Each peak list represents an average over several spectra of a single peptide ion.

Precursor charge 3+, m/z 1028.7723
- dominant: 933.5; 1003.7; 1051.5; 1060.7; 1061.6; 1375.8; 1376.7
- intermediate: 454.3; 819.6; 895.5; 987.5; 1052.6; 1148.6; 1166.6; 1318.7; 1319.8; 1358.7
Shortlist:
1. HSSASYDM(ox)GVNSGADDVGGNSGAGGYFGYLR, 60%
Assignments: 895.5 (b8), 1003.7 (y9), 1051.5 (b10), 1052.6 (b10 isotope), 1060.7 (y10), 1061.6 (y10 isotope), 1318.7 (y13), 1319.8 (y13 isotope), 1358.7 (y14-NH3), 1375.8 (y14), 1376.7 (y14 isotope)

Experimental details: The sample was sourced from Zea mays. Fragmentation technique: HCD. Low-resolution MS/MS; allow 0.5 m/z on fragment masses.